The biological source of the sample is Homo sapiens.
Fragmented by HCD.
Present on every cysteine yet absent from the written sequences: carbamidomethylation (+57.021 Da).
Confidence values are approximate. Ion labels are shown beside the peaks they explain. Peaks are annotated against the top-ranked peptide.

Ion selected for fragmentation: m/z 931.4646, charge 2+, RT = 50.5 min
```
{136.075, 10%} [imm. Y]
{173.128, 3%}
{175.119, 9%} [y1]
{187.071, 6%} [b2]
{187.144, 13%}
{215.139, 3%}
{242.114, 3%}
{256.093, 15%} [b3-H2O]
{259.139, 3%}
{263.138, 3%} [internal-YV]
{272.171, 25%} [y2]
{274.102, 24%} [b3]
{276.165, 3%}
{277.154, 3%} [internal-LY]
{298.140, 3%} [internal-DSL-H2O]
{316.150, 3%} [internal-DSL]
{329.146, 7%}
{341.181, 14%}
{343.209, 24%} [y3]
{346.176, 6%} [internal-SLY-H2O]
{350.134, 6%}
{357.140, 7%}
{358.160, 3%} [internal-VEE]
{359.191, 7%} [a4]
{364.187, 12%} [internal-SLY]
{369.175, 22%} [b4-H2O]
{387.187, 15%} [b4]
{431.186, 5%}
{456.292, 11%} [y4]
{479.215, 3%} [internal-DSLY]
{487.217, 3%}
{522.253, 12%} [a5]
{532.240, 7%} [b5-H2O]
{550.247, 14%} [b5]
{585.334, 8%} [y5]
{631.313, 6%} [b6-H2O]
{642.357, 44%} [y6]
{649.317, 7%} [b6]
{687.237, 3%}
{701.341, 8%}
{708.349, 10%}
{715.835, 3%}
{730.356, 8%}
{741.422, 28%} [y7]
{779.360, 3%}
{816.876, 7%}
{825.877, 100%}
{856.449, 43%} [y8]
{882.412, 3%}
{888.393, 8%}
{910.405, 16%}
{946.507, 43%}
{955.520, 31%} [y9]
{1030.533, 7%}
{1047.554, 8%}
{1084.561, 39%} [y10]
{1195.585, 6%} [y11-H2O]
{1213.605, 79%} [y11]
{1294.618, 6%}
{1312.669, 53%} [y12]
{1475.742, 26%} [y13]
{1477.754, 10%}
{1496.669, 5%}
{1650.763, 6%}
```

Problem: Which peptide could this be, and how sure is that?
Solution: {"ADSLYVEEVDVGEIAPR": "99%"}

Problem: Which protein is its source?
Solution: Aminoacyl tRNA synthase complex-interacting multifunctional protein 1 (AIMP1, Q12904), residues 171 to 187.

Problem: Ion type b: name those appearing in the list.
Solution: b2, b3, b4, b5 and b6.

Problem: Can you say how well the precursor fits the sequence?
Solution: From the calculated m/z, 931.4625, an error of +2.2 ppm follows.

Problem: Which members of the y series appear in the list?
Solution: y1, y2, y3, y4, y5, y6, y7, y8, y9, y10, y11, y12 and y13.